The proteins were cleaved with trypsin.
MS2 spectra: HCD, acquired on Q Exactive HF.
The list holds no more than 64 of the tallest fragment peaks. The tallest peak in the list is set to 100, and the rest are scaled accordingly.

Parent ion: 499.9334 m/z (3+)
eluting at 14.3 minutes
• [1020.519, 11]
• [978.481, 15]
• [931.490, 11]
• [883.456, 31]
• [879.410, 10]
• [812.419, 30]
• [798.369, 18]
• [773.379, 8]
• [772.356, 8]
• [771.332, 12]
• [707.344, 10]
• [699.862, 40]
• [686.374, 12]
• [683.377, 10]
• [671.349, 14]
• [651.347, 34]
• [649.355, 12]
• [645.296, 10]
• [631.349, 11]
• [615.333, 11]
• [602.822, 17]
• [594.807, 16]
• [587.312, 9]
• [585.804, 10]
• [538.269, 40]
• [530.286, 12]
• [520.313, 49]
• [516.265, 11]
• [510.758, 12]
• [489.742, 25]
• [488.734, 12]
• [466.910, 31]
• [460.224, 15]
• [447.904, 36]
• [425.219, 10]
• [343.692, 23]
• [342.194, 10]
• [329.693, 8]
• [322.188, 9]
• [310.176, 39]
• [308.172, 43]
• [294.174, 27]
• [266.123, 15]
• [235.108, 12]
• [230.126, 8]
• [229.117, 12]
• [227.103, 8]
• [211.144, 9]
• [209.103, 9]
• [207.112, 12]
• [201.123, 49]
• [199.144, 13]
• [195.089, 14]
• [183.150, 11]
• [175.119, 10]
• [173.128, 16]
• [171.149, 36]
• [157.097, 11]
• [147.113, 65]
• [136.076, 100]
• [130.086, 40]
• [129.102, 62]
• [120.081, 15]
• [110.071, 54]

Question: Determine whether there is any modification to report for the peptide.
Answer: None to report.

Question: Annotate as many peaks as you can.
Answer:
147.113,y1
310.176,y2
520.313,y4
649.355,y5
812.419,y6
883.456,y7
1020.519,y8
510.758,y8++
602.822,y10++
671.349,y11++
447.904,y11+++
699.862,y12++
466.910,y12+++
157.097,b2
615.333,b6
308.172,b6++
686.374,b7
343.692,b7++
425.219,b8++
978.481,b9
489.742,b9++
538.269,b10++
594.807,b11++
130.086,y1-NH3
631.349,y5-H2O
585.804,b11-H2O++
129.102,a2
183.150,internal PL-CO
195.089,internal GH
207.112,internal AY-CO
209.103,internal HA
211.144,internal PL
227.103,internal EP
235.108,internal AY
266.123,internal GHA
322.188,internal HAL
110.071,immonium H
136.076,immonium Y

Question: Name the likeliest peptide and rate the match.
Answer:
#1 VGHALHAYEPLYK	99%